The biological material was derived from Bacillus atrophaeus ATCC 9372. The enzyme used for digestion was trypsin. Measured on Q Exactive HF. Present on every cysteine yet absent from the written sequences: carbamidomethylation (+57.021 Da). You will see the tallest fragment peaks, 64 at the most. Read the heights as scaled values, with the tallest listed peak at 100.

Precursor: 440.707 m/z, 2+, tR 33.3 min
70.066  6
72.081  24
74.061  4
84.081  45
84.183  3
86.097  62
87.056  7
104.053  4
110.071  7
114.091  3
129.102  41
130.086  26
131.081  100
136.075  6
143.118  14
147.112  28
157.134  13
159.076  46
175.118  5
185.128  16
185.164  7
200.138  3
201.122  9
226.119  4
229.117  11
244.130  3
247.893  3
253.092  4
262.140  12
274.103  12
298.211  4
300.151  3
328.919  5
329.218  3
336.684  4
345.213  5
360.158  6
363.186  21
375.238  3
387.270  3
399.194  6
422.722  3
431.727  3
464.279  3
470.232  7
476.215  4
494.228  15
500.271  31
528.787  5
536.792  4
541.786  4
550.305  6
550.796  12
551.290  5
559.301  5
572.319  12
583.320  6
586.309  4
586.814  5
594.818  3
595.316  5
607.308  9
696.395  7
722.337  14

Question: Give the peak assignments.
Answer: 147.112 is y1 | 262.140 is y2 | 363.186 is y3 | 494.228 is y4 | 607.308 is y5 | 722.337 is y6 | 159.076 is b2 | 274.103 is b3 | 129.102 is y1-H2O | 130.086 is y1-NH3 | 244.130 is y2-H2O | 476.215 is y4-H2O | 131.081 is a2 | 201.122 is int. DL-CO | 229.117 is int. DL | 360.158 is int. DLM | 74.061 is Imm-T | 84.081 is Imm-K-NH3 | 86.097 is Imm-L/I | 104.053 is Imm-M

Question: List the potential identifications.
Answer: SADLMTDK
Certainty: 0.99

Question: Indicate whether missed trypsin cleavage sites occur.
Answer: Zero.